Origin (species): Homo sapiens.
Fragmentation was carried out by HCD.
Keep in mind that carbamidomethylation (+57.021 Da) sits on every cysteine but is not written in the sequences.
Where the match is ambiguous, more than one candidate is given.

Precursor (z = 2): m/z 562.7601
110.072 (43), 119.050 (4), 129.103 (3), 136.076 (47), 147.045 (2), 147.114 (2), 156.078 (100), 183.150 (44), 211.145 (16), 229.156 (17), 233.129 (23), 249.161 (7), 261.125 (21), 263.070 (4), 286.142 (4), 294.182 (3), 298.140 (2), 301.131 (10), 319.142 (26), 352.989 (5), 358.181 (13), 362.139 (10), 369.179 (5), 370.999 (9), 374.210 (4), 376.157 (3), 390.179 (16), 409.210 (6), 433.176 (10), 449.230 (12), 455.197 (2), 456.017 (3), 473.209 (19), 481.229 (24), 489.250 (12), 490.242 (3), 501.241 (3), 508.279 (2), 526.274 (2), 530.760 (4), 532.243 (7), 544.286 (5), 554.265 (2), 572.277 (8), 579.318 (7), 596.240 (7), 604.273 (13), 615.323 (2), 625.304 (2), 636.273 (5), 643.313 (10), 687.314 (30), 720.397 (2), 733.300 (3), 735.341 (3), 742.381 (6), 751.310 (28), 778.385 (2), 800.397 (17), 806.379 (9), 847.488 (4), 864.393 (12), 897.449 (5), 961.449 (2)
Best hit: YPIM(+15.99)DVAYH
Estimated confidence: near certain, 99%
Modifications: oxidation on M4; Elemental formula: C52H73N11O15S; Precursor mass error: +4.3 ppm; Cleavages seen: 8 of 8; From protein: Sphingomyelin phosphodiesterase 3 (SMPD3, Q9NY59); Residues: 413-421; Species: Homo sapiens; Observed mass: 1123.506 Da; Stretches of unproven order: none
Identified fragments: 156.078: y1; 319.142: y2; 390.179: y3; 489.250: y4; 604.273: y5; 751.310: y6; 376.157: y6++; 864.393: y7; 961.449: y8; 481.229: y8++; 261.125: b2; 374.210: b3; 636.273: b5; 735.341: b6; 806.379: b7; 301.131: y2-H2O; 687.314: y6-CH4SO; 733.300: y6-H2O; 800.397: y7-CH4SO; 897.449: y8-CH4SO; 449.230: y8-CH4SO++; 572.277: b5-CH4SO; 742.381: b7-CH4SO; 233.129: a2; 778.385: a7; 530.760: parent-CH4SO++; 183.150: internal PI-CO; 211.145: internal PI; 263.070: internal M(+15.99)D; 286.142: internal DVA; 358.181: internal PIM(+15.99); 362.139: internal M(+15.99)DV; 433.176: internal M(+15.99)DVA; 473.209: internal PIM(+15.99)D; 643.313: internal PIM(+15.99)DVA; 110.072: imm(H); 136.076: imm(Y)